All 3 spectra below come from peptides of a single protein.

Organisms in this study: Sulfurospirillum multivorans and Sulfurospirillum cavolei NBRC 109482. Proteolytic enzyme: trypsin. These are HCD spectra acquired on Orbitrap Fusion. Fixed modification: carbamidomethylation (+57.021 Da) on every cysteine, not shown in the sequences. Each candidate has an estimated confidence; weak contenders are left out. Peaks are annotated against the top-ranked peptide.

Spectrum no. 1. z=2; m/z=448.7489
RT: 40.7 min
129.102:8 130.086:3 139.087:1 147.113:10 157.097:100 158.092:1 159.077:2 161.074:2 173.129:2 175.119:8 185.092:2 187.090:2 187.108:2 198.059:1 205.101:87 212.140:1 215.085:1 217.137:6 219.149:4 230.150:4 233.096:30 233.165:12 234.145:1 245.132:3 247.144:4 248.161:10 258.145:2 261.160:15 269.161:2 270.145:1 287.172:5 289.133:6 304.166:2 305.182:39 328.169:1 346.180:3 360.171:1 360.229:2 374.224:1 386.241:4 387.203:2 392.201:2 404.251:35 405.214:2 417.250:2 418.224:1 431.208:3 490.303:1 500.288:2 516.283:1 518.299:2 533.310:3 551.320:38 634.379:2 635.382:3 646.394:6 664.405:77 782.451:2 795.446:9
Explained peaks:
129.10: y1-H2O
130.09: y1-NH3
147.11: y1
157.10: int VG
159.08: int GT
205.10: a2
215.09: b2-H2O
217.14: int ML-CO
219.15: int FV-CO
230.15: y2-H2O
233.10: b2
233.17: int LF-CO
245.13: int ML
247.14: int FV
248.16: y2
258.15: int VGT
261.16: int LF
287.17: y3-H2O
304.17: int FVG
305.18: y3
328.17: b3-H2O
346.18: b3
360.23: int LFV
386.24: y4-H2O
392.20: int MLF
404.25: y4
405.21: int FVGT
417.25: int LFVG
533.31: y5-H2O
551.32: y5
646.39: y6-H2O
664.41: y6
795.45: y7
Shortlist: {"TMLFVGTK": "99%"}

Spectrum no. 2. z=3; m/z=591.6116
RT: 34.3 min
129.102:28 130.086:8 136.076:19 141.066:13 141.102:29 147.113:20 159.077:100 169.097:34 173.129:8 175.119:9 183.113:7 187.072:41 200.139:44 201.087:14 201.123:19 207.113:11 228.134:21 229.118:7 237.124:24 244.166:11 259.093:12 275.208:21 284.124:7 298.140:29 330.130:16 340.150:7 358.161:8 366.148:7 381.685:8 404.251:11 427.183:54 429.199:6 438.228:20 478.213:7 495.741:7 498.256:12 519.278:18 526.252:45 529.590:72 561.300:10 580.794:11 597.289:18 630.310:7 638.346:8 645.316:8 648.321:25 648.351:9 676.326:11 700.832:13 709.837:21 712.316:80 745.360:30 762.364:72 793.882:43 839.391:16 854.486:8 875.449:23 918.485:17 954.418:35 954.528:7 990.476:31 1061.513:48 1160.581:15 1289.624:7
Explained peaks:
129.10: y1-H2O
130.09: y1-NH3
141.10: int AP-CO
147.11: y1
159.08: a2
169.10: int AP
187.07: b2
200.14: int IN-CO
201.09: int AE
201.12: int EV-CO
228.13: int IN
229.12: int EV
259.09: int EE
275.21: y2
284.12: b3
298.14: int PAE
330.13: int AEE
340.15: int EEV-H2O
358.16: int EEV
381.69: y6^2
404.25: y3
427.18: int PAEE
429.20: int AEEV
438.23: y7^2
495.74: y8^2
519.28: y4
526.25: int PAEEV
529.59: y14^3
580.79: y10^2
597.29: int PAEEVA
630.31: y5-H2O
645.32: y11^2
648.32: y5
700.83: y12-H2O^2
709.84: y12^2
712.32: b7
745.36: y13^2
762.36: y6
793.88: y14^2
875.45: y7
990.48: y8
1061.51: y9
1160.58: y10
1289.62: y11
Shortlist: {"DAPAEEVADINEDEKK": "99%"}

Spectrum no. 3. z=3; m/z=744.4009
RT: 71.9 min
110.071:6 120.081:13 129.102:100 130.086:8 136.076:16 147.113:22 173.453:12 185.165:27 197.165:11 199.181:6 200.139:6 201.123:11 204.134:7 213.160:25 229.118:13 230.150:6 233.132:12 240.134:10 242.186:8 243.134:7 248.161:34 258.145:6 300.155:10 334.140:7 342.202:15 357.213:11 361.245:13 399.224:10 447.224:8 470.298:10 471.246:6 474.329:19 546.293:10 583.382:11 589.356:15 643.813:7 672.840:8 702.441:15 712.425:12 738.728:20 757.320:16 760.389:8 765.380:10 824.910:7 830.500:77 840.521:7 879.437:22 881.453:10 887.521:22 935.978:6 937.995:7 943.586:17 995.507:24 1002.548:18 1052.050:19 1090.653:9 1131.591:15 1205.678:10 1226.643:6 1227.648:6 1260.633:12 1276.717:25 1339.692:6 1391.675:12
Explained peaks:
129.10: y1-H2O
130.09: y1-NH3
147.11: y1
201.12: int LD-CO
229.12: int LD
230.15: y2-H2O
240.13: int EK-H2O
242.19: b2
243.13: int IE
248.16: y2
258.15: int EK
342.20: int LDI
357.21: b3
361.25: y3
470.30: b4
471.25: int DIIE
474.33: y4
583.38: b5
589.36: y5
672.84: b11^2
702.44: y6
712.43: b6
738.73: p-NH3^3
760.39: y13^2
765.38: b13^2
824.91: y14^2
830.50: y7
840.52: b7
879.44: b15^2
881.45: y15^2
887.52: y8
935.98: b16^2
938.00: y16^2
995.51: y17^2
1002.55: y9
1052.05: y18^2
1131.59: y10
1260.63: y11
1391.68: y12
Shortlist: {"KLDIIEKMEEDGQIDLLTK": "99%"}

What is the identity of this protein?
Small ribosomal subunit protein uS2 (rpsB, A0AA86AL40, Sulfurospirillum multivorans).

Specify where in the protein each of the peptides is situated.
TMLFVGTK (64-71), KLDIIEKMEEDGQIDLLTK (111-129), DAPAEEVADINEDEKK (229-244).

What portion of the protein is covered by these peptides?
Residue count: 43 covered of 262 total (16%).